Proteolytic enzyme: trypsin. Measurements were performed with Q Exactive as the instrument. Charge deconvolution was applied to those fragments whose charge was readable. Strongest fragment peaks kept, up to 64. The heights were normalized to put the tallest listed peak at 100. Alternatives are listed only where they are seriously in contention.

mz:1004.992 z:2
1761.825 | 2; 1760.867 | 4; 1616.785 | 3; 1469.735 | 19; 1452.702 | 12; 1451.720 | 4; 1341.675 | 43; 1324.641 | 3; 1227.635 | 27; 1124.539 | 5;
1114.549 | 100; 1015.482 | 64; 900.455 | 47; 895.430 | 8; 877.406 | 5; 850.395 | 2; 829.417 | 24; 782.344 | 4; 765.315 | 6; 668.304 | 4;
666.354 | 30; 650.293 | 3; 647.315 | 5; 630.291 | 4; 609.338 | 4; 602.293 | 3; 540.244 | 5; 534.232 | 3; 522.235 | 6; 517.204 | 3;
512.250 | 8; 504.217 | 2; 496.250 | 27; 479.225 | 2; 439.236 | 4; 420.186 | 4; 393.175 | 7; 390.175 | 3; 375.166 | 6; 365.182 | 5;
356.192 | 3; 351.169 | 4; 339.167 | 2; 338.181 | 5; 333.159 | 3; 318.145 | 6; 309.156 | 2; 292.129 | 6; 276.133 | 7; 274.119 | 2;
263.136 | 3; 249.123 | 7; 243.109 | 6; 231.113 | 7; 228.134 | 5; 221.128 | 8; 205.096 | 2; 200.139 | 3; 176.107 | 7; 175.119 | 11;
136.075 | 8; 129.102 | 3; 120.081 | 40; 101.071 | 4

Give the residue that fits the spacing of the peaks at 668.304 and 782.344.
They sit 114.040 apart, and that matches asparagine (N) (residue mass 114.043).

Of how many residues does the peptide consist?
18 residues in total.

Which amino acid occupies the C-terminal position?
Residue: arginine (R).

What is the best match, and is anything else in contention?
FTSGFQNIVDAYGIGTYR
Estimated confidence: near certain, 99%

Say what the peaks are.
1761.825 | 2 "n/a"; 1760.867 | 4 "y16+"; 1616.785 | 3 "n/a"; 1469.735 | 19 "y13+"; 1452.702 | 12 "y13-NH3+"; 1451.720 | 4 "y13-H2O+"; 1341.675 | 43 "y12+"; 1324.641 | 3 "y12-NH3+"; 1227.635 | 27 "y11+"; 1124.539 | 5 "n/a";
1114.549 | 100 "y10+"; 1015.482 | 64 "y9+"; 900.455 | 47 "y8+"; 895.430 | 8 "b8+"; 877.406 | 5 "n/a"; 850.395 | 2 "n/a"; 829.417 | 24 "y7+"; 782.344 | 4 "b7+"; 765.315 | 6 "b7-NH3+"; 668.304 | 4 "b6+";
666.354 | 30 "y6+"; 650.293 | 3 "b6-H2O+"; 647.315 | 5 "n/a"; 630.291 | 4 "n/a"; 609.338 | 4 "y5+"; 602.293 | 3 "n/a"; 540.244 | 5 "b5+"; 534.232 | 3 "n/a"; 522.235 | 6 "b5-H2O+"; 517.204 | 3 "n/a";
512.250 | 8 "a5+"; 504.217 | 2 "n/a"; 496.250 | 27 "y4+"; 479.225 | 2 "y4-NH3+"; 439.236 | 4 "n/a"; 420.186 | 4 "int(SGFQ)"; 393.175 | 7 "b4+"; 390.175 | 3 "int(FQN)"; 375.166 | 6 "b4-H2O+"; 365.182 | 5 "a4+";
356.192 | 3 "int(QNI)"; 351.169 | 4 "n/a"; 339.167 | 2 "n/a"; 338.181 | 5 "y2+"; 333.159 | 3 "n/a"; 318.145 | 6 "b3-H2O+"; 309.156 | 2 "n/a"; 292.129 | 6 "int(SGF)"; 276.133 | 7 "int(FQ)"; 274.119 | 2 "int(SGF-H2O)";
263.136 | 3 "n/a"; 249.123 | 7 "b2+"; 243.109 | 6 "int(QN)"; 231.113 | 7 "b2-H2O+"; 228.134 | 5 "int(NI)"; 221.128 | 8 "a2+"; 205.096 | 2 "int(GF)"; 200.139 | 3 "int(NI-CO)"; 176.107 | 7 "n/a"; 175.119 | 11 "y1+";
136.075 | 8 "immonium Y"; 129.102 | 3 "n/a"; 120.081 | 40 "immonium F"; 101.071 | 4 "immonium Q"